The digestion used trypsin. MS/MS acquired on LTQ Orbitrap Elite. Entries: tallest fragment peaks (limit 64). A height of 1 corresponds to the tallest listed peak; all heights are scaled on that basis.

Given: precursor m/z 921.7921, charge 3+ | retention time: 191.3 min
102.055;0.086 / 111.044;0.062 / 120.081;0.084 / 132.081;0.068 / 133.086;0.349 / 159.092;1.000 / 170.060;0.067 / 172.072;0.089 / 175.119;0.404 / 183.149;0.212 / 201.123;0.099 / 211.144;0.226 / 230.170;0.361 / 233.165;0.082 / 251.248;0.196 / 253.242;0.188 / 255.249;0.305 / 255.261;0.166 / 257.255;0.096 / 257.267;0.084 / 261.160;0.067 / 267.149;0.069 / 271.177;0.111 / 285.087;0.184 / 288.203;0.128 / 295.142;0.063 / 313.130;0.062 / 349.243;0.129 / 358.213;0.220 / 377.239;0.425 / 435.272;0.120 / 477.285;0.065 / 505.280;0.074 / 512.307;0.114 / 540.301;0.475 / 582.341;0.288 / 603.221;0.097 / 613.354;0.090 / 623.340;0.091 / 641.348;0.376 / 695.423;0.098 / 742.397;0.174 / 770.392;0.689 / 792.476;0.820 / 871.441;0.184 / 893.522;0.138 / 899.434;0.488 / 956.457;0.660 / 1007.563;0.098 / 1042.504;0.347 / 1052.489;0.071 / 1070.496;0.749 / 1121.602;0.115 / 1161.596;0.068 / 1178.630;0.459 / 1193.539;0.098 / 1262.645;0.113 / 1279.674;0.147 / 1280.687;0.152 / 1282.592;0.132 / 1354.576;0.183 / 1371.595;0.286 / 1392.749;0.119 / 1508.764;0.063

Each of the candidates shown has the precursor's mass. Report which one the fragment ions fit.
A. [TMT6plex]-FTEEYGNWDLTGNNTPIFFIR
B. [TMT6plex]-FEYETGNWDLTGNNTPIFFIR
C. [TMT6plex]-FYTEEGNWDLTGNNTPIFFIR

Option: C; peptide: [TMT6plex]-FYTEEGNWDLTGNNTPIFFIR. Matched b and y ions: 17 for A, 17 for B and 20 for C.

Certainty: firm
Fragment assignments:
102.055,imm(E)
120.081,imm(F)
159.092,imm(W)
172.072,int GN
175.119,y1
183.149,int PI-CO
211.144,int PI
230.170,tag ion
233.165,int IF-CO
261.160,int IF
267.149,int FF-CO
271.177,y2-NH3
288.203,y2
295.142,int FF
349.243,a1
358.213,int PIF
377.239,b1
435.272,y3
505.280,int PIFF
512.307,a2
540.301,b2
582.341,y4
613.354,a3
623.340,b3-H2O
641.348,b3
695.423,y5
742.397,a4
770.392,b4
792.476,y6
871.441,a5
893.522,y7
899.434,b5
956.457,b6
1007.563,y8
1042.504,a7
1052.489,b7-H2O
1070.496,b7
1121.602,y9
1161.596,y10-NH3
1178.630,y10
1262.645,y11-NH3
1279.674,y11
1280.687,y11 M+1
1354.576,b9-NH3
1371.595,b9
1392.749,y12